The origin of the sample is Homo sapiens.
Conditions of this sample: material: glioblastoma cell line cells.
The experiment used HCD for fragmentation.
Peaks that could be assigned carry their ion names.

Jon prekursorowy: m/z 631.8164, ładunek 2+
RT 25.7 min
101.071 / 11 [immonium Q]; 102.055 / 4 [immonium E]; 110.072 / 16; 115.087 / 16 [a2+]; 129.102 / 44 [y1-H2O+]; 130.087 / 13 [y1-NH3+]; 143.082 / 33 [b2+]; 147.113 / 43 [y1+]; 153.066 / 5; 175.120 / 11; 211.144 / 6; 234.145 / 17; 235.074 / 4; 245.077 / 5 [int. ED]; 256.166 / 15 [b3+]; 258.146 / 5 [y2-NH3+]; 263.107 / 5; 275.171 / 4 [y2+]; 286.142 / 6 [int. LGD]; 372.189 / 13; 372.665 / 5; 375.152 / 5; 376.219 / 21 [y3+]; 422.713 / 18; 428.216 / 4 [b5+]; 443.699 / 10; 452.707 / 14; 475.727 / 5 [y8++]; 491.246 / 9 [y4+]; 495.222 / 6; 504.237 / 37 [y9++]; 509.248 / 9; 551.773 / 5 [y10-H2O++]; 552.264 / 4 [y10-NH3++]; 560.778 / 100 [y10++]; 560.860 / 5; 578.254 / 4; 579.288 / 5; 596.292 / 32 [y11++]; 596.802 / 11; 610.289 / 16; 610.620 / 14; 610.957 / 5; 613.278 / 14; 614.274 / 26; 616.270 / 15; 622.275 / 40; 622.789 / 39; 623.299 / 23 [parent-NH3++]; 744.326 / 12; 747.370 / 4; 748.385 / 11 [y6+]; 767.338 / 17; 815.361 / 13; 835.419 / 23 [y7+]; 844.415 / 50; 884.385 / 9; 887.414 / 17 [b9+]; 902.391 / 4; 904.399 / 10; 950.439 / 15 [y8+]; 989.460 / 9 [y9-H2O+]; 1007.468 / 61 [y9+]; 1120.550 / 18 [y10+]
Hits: {"AALGDSKEDTQK": "confident, 99%"}
Formula: C51H87N15O22 | Theoretical neutral mass: 1261.6150 Da | Mass error: +2.6 ppm | Backbone bonds with an ion: 10 of 11 | Order not shown by the fragments: K7-E8